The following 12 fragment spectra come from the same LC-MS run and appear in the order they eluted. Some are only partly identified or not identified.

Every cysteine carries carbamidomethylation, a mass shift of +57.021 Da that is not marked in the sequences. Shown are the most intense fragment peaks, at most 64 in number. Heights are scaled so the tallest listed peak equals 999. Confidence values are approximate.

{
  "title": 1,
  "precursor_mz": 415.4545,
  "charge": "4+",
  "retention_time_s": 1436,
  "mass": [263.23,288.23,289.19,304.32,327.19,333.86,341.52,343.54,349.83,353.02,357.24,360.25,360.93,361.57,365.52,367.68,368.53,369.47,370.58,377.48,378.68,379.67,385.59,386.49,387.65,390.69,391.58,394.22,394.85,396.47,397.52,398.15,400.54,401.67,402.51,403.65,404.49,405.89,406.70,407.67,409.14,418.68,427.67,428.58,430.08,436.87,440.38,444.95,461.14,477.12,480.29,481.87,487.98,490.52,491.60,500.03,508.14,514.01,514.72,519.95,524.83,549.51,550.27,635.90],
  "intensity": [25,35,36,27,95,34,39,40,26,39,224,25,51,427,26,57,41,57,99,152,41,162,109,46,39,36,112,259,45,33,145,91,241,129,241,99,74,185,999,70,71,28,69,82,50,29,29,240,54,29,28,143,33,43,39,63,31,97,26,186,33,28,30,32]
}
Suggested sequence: TPHYGSQTPLHDGSR(+6.02)
Posterior probability: 80%
Close rivals: none
Measured neutral mass: 1657.789 Da
Labelled peaks: y7(2+) at 394.22 | y8(2+) at 444.95

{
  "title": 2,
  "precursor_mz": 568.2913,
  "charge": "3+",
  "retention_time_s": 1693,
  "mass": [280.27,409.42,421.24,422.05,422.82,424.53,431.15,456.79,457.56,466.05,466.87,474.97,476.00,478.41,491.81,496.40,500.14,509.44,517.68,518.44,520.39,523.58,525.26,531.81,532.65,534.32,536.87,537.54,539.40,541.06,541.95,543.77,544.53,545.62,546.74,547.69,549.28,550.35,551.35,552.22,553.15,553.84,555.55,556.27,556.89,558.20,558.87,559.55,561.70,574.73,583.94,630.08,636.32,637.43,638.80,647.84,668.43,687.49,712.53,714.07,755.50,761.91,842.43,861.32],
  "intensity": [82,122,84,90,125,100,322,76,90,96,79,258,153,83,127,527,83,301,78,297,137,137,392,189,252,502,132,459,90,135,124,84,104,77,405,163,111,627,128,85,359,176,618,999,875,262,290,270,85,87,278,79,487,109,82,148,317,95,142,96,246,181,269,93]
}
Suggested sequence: VLHSQAPQSSMQEVR(+6.02)
Posterior probability: 99%
Close rivals: none
Modifications: a heavy SILAC label on R15
Formula: C64[13C]6H117N23O24S
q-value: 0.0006
Species: Mus musculus
Measured neutral mass: 1701.852 Da
Labelled peaks: y2 at 280.27 | y3 at 409.42 | y7(2+) at 422.05 | b8(2+) at 431.15 | b9(2+) at 474.97 | b10-H2O(2+) at 509.44 | b10(2+) at 518.44 | y4-NH3 at 520.39 | y9(2+) at 534.32 | y4 at 537.54 | b11(2+) at 583.94 | b6 at 636.32 | b6 M+1 at 637.43 | b12(2+) at 647.84 | y5 at 668.43 | b13(2+) at 712.53 | y6 at 755.50 | b14(2+) at 761.91 | y7 at 842.43

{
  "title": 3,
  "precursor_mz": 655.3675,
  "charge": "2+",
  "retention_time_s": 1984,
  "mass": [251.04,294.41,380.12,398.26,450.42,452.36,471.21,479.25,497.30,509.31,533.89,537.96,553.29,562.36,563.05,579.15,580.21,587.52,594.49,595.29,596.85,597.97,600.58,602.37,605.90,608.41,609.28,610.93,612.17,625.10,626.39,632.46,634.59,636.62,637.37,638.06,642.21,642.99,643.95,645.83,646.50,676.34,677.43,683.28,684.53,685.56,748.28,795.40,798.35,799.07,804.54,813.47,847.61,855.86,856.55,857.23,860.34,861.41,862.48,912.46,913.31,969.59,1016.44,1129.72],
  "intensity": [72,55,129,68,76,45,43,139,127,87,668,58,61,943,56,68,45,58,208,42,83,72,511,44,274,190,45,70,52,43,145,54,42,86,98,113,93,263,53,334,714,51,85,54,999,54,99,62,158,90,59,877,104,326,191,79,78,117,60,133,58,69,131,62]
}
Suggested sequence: VSGPGVEPHGVLR(+6.02)
Posterior probability: 99%
Close rivals: none
Modifications: a heavy SILAC label on R13
Formula: C51[13C]6H94N18O17
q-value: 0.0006
Species: Mus musculus
Measured neutral mass: 1308.720 Da
Labelled peaks: y2 at 294.41 | b5-H2O at 380.12 | b5 at 398.26 | y4 at 450.42 | b6-H2O at 479.25 | b6 at 497.30 | y10(2+) at 533.89 | y11(2+) at 562.36 | y5 at 587.52 | y12-H2O(2+) at 596.85 | y12(2+) at 605.90 | b7-H2O at 608.41 | b7-H2O M+1 at 609.28 | b7 at 626.39 | precursor-H2O(2+) at 646.50 | y6 at 684.53 | y6 M+1 at 685.56 | y7-H2O at 795.40 | y7 at 813.47 | b9 at 860.34 | y8 at 912.46 | y8 M+1 at 913.31 | y9 at 969.59 | b11 at 1016.44 | b12 at 1129.72

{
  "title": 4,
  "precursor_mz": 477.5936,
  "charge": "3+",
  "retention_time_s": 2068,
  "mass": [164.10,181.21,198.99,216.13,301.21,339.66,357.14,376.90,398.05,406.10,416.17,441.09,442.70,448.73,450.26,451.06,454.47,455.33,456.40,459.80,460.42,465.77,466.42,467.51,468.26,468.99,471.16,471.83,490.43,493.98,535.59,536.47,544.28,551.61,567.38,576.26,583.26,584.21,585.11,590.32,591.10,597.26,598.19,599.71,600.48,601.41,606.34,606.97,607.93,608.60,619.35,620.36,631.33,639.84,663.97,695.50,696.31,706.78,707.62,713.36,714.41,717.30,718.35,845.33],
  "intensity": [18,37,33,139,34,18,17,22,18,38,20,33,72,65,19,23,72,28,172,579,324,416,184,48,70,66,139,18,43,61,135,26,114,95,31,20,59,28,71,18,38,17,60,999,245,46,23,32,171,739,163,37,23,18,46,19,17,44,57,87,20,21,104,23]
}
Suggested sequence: SQQQQLVESLHK(+6.02)
Posterior probability: 99%
Close rivals: none
Modifications: a heavy SILAC label on K12
Formula: C54[13C]6H101N19O21
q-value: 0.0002
Species: Mus musculus
Measured neutral mass: 1429.759 Da
Labelled peaks: b2 at 216.13 | y7(2+) at 416.17 | y4 at 490.43 | y9(2+) at 544.28 | b5-NH3 at 583.26 | b5-NH3 M+1 at 584.21 | y10(2+) at 608.60 | y5 at 619.35 | y5 M+1 at 620.36 | b6 at 713.36 | b6 M+1 at 714.41 | y6 at 718.35

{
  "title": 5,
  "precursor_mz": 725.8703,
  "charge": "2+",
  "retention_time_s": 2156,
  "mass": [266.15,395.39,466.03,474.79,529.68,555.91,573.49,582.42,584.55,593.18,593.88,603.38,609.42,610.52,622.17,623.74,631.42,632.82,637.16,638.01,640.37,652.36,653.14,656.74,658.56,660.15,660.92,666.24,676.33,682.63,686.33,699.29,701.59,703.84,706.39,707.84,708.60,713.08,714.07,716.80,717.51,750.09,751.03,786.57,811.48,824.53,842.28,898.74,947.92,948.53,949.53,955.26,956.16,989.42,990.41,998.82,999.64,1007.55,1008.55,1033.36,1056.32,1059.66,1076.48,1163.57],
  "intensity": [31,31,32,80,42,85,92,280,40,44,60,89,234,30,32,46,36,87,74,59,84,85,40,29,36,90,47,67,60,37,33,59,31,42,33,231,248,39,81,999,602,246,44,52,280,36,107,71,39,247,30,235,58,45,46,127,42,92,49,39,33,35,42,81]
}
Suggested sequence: WTSQHSDTLTLR(+6.02)
Posterior probability: 99%
Close rivals: none
Modifications: a heavy SILAC label on R12
Formula: C56[13C]6H97N19O21
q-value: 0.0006
Species: Mus musculus
Measured neutral mass: 1449.726 Da
Labelled peaks: y3 at 395.39 | y8(2+) at 474.79 | y10-H2O(2+) at 573.49 | y10(2+) at 582.42 | y5 at 609.42 | y5 M+1 at 610.52 | y11(2+) at 632.82 | b5 at 640.37 | a6 at 699.29 | y6-H2O at 706.39 | precursor-H2O(2+) at 716.80 | y7 at 811.48 | b7 at 842.28 | y8 at 948.53 | y8 M+1 at 949.53 | y9-NH3 at 1059.66 | y10 at 1163.57

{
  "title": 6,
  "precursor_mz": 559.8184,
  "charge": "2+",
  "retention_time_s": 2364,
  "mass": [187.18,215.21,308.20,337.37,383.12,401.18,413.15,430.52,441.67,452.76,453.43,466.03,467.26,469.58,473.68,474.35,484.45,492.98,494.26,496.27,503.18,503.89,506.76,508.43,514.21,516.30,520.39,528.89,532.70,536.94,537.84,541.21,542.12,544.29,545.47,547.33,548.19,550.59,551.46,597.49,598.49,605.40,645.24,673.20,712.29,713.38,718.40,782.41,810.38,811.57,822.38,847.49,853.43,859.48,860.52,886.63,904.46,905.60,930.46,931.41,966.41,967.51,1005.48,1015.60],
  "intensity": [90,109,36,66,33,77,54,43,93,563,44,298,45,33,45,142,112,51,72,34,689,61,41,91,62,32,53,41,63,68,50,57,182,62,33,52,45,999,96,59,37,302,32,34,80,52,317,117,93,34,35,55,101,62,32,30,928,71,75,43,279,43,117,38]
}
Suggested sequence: ITGEIMHALK(+6.02)
Posterior probability: 99%
Close rivals: none
Modifications: a heavy SILAC label on K10
Formula: C43[13C]6H85N13O14S
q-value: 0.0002
Species: Mus musculus
Measured neutral mass: 1117.622 Da
Labelled peaks: a2 at 187.18 | b2 at 215.21 | y3 at 337.37 | b4-H2O at 383.12 | b4 at 401.18 | y8(2+) at 452.76 | y4 at 474.35 | b5-H2O at 496.27 | y9(2+) at 503.18 | b5 at 514.21 | precursor-H2O(2+) at 550.59 | y5 at 605.40 | b6 at 645.24 | y6 at 718.40 | b7 at 782.41 | y7 at 847.49 | b8 at 853.43 | y8 at 904.46 | y8 M+1 at 905.60 | b9 at 966.41 | b9 M+1 at 967.51 | y9 at 1005.48

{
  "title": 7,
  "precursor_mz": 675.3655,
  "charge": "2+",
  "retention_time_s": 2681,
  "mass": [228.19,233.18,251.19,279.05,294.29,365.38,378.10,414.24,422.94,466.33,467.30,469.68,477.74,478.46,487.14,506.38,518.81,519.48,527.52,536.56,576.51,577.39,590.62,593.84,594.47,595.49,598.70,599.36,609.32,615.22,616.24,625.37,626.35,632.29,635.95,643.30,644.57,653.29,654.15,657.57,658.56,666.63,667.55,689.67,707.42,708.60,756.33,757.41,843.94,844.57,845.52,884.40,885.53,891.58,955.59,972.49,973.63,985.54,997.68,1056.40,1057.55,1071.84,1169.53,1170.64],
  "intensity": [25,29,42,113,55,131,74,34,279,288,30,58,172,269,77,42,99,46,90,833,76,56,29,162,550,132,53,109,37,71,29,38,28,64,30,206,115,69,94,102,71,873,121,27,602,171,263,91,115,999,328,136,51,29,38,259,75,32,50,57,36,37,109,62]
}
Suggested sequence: YDVQHLQTALR(+6.02)
Posterior probability: 99%
Close rivals: none
Modifications: a heavy SILAC label on R11
Formula: C53[13C]6H94N18O18
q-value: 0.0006
Species: Mus musculus
Measured neutral mass: 1348.716 Da
Labelled peaks: a2 at 251.19 | b2 at 279.05 | y2 at 294.29 | y3 at 365.38 | b3 at 378.10 | y7(2+) at 422.94 | y4 at 466.33 | y4 M+1 at 467.30 | y8-H2O(2+) at 477.74 | y9-H2O(2+) at 527.52 | y9(2+) at 536.56 | y10(2+) at 593.84 | y5 at 594.47 | y5 M+1 at 595.49 | a5 at 615.22 | b5-H2O at 625.37 | b5 at 643.30 | precursor-H2O(2+) at 666.63 | y6 at 707.42 | y6 M+1 at 708.60 | b6 at 756.33 | b6 M+1 at 757.41 | y7 at 844.57 | y7 M+1 at 845.52 | b7 at 884.40 | b7 M+1 at 885.53 | y8-NH3 at 955.59 | y8 at 972.49 | y8 M+1 at 973.63 | b8 at 985.54 | b9 at 1056.40 | b9 M+1 at 1057.55 | b10 at 1169.53 | b10 M+1 at 1170.64

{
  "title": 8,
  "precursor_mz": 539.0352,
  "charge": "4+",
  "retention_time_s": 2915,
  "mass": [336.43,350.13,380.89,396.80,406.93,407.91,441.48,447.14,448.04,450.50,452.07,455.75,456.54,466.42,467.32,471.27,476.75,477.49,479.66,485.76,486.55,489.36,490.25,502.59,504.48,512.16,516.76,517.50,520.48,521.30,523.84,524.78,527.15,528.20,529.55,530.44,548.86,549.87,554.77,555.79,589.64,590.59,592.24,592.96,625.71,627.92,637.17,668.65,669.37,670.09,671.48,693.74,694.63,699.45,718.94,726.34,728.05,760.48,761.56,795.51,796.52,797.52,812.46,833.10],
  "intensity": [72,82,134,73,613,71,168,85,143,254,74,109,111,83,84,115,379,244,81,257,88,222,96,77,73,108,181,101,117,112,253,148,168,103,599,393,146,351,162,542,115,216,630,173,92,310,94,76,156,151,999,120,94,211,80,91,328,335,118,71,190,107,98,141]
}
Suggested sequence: HHITPLLSAVYEGHVSCVK(+6.02)
Posterior probability: 75%
Close rivals: none
Measured neutral mass: 2152.112 Da
Labelled peaks: y7(2+) at 396.80 | b7(2+) at 406.93 | b8(2+) at 450.50 | b4-H2O at 471.27 | b9(2+) or y13(3+) at 485.76 | b4 at 489.36 | b4 M+1 at 490.25 | y15(3+) at 555.79 | y10(2+) at 592.24 | y11(2+) at 627.92 | y12(2+) at 671.48 | b6 at 699.45 | y13-H2O(2+) at 718.94 | y13(2+) at 728.05 | b7 at 812.46 | y15(2+) at 833.10

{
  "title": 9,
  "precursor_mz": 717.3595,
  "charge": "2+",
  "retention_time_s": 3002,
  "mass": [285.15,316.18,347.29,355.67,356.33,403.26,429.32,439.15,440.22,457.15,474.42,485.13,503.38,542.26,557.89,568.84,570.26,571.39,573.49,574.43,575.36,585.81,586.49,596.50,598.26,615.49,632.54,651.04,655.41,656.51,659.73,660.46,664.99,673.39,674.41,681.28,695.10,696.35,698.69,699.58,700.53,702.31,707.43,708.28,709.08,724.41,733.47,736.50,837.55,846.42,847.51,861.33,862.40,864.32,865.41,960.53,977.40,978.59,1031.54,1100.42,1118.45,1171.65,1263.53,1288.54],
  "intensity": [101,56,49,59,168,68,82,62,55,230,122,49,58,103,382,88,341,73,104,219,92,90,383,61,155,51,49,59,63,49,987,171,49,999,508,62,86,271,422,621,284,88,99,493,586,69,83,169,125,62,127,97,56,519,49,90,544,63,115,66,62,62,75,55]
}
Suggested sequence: DFGHIQYVASYK(+6.02)
Posterior probability: 99%
Close rivals: none
Modifications: a heavy SILAC label on K12
Formula: C61[13C]6H94N16O19
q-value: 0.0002
Species: Mus musculus
Measured neutral mass: 1432.704 Da
Labelled peaks: y2 at 316.18 | y3 at 403.26 | a4 at 429.32 | b4-H2O at 439.15 | b4 at 457.15 | y4 at 474.42 | a5 at 542.26 | y9(2+) at 557.89 | b5 at 570.26 | b5 M+1 at 571.39 | y5 at 573.49 | y10(2+) at 586.49 | y11(2+) at 659.73 | b6-NH3 at 681.28 | precursor-H2O(2+) at 708.28 | y6 at 736.50 | y7-H2O at 846.42 | y7-NH3 at 847.51 | b7 at 861.33 | b7 M+1 at 862.40 | y7 at 864.32 | y7 M+1 at 865.41 | b8 at 960.53 | y8 at 977.40 | y8 M+1 at 978.59 | b9 at 1031.54 | b10-H2O at 1100.42 | b10 at 1118.45 | y10 at 1171.65 | b11-H2O at 1263.53

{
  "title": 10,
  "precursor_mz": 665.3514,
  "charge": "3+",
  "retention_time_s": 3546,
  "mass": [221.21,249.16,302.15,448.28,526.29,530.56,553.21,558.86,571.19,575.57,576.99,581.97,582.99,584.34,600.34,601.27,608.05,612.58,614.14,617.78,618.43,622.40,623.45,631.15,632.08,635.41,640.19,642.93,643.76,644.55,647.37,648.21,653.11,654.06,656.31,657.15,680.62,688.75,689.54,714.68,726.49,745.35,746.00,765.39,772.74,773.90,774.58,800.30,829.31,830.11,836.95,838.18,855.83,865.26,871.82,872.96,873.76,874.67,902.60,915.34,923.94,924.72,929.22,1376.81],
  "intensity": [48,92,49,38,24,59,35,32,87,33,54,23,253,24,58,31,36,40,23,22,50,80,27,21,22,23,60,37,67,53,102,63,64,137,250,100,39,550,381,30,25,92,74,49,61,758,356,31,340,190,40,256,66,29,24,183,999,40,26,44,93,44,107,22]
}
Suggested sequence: FTAQGLPDLNHSQVYAVK(+6.02)
Posterior probability: 99%
Close rivals: none
Modifications: a heavy SILAC label on K18
Formula: C84[13C]6H138N24O27
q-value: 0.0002
Species: Mus musculus
Measured neutral mass: 1993.032 Da
Labelled peaks: a2 at 221.21 | b2 at 249.16 | b3-H2O at 302.15 | b4 at 448.28 | y9(2+) at 526.29 | y10(2+) or y16(3+) at 582.99 | b6-H2O at 600.34 | b6 at 618.43 | y12(2+) at 688.75 | y13(2+) at 745.35 | y14(2+) at 773.90 | y15(2+) at 838.18 | y16(2+) at 873.76 | y17(2+) at 923.94 | y12 at 1376.81

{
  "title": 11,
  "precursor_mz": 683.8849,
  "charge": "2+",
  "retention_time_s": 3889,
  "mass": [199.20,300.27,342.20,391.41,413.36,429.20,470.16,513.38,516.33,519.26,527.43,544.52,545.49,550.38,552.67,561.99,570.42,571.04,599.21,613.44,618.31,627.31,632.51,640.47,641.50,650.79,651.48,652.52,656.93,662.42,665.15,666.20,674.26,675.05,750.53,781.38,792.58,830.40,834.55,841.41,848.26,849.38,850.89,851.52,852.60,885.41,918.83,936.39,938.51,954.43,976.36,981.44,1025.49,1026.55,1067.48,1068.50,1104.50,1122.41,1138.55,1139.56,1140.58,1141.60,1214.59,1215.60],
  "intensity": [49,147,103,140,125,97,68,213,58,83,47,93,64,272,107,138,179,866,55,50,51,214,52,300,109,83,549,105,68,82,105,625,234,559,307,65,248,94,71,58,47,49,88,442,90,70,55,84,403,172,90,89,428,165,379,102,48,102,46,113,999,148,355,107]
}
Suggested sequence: LLDSSTVTHLFK(+6.02)
Posterior probability: 99%
Close rivals: none
Modifications: a heavy SILAC label on K12
Formula: C56[13C]6H101N15O19
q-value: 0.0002
Species: Mus musculus
Measured neutral mass: 1365.755 Da
Labelled peaks: a2 at 199.20 | y2 at 300.27 | b3 at 342.20 | y3 at 413.36 | b4 at 429.20 | y9(2+) at 513.38 | b5 at 516.33 | y4 at 550.38 | y10-H2O(2+) at 561.99 | y10(2+) at 571.04 | b6-H2O at 599.21 | y11-H2O(2+) at 618.31 | y11(2+) at 627.31 | y5 at 651.48 | y5 M+1 at 652.52 | precursor-H2O(2+) at 675.05 | y6 at 750.53 | y7-NH3 at 834.55 | y7 at 851.52 | y7 M+1 at 852.60 | b9-H2O at 936.39 | y8 at 938.51 | b9 at 954.43 | y9 at 1025.49 | y9 M+1 at 1026.55 | b10 at 1067.48 | b10 M+1 at 1068.50 | y10 at 1140.58 | y10 M+1 at 1141.60 | b11 at 1214.59 | b11 M+1 at 1215.60

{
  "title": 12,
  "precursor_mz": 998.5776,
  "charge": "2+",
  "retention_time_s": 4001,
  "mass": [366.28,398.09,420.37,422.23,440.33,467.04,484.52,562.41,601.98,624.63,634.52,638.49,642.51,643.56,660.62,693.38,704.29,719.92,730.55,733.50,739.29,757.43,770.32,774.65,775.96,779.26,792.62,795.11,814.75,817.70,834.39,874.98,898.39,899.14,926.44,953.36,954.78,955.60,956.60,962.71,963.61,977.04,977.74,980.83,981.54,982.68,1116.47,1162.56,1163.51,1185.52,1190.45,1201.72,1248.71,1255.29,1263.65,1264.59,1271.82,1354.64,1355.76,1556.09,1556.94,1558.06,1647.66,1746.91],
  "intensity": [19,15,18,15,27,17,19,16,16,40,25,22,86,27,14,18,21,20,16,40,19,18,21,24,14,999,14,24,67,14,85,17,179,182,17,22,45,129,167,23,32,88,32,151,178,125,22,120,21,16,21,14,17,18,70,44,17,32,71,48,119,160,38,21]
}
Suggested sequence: AEPAAPPVTPAAPALPPVVPK(+6.02)
Posterior probability: 99%
Close rivals: none
Modifications: a heavy SILAC label on K21
Formula: C88[13C]6H152N22O25
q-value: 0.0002
Species: Mus musculus
Measured neutral mass: 1995.141 Da
Labelled peaks: b5 at 440.33 | y6 at 642.51 | y6 M+1 at 643.56 | b8 at 733.50 | y16(2+) at 779.26 | y17(2+) at 814.75 | b9 at 834.39 | y19(2+) at 898.39 | y10-NH3 at 977.74 | y12 at 1162.56 | y12 M+1 at 1163.51 | y13 at 1263.65 | y13 M+1 at 1264.59 | b15 at 1354.64 | y16 at 1556.94 | b18 at 1647.66 | b19 at 1746.91

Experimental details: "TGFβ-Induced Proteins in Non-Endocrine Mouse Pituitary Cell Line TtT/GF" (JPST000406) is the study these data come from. Organism: Mus musculus. Experimental condition: strain: TtT/GF; material: cultured cells; silac mix: vehicle (light) and TGFβ (heavy); fraction: fraction 15. The proteins were cleaved with trypsin. Acquisition instrument: LTQ Orbitrap. Fragment tolerance: 0.5 m/z.